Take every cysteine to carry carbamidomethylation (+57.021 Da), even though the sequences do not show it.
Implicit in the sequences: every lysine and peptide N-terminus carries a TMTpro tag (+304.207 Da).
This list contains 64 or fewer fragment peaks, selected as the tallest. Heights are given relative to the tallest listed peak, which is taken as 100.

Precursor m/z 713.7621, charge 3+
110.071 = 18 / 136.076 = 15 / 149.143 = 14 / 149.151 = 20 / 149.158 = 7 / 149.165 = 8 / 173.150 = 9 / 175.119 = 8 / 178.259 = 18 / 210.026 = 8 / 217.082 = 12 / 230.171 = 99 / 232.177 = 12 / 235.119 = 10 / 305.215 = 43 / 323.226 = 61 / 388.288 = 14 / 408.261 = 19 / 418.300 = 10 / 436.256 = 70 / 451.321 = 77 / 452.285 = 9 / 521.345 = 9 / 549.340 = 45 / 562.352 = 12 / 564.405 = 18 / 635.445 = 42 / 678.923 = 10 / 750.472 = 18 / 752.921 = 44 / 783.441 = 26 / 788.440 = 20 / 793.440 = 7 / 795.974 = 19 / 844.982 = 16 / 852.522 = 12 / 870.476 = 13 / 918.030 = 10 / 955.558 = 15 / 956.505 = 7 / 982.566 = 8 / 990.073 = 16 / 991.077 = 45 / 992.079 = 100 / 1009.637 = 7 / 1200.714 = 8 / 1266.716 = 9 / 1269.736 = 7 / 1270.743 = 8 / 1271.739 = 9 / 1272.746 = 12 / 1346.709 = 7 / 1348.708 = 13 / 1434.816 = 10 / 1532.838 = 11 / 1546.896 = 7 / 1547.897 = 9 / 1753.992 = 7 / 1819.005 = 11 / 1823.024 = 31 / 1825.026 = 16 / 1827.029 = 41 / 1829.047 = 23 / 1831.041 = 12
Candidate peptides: {"MIYASSKDAIK": 0.99}
Elemental formula: C78[13C]21H166N16[15N]6O26S | Mass error: +2.5 ppm | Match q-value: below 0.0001 | Precursor neutral mass: 2138.264 Da | Residues the ladder does not order: Y3-A4, S6-K7
Peak identities: 136.08 = imm(Y), 305.22 = cleaved tag, 408.26 = a1+, 436.26 = b1+, 451.32 = y1+, 521.35 = a2+, 549.34 = b2+, 564.41 = y2+, 635.45 = y3+, 678.92 = y7++, 750.47 = y4+, 752.92 = b8++, 783.44 = b4+, 788.44 = b9++, 795.97 = y9++, 844.98 = b10++, 852.52 = y10++, 870.48 = b5+

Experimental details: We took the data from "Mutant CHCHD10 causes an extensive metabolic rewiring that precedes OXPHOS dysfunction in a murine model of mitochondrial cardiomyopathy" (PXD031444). Sample organism: Mus musculus. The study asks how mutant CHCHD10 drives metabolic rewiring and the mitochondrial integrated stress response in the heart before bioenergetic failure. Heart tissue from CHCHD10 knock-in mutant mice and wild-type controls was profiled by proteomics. Proteolysis: trypsin. Fragment spectra were generated by HCD and measured on Orbitrap Fusion Lumos.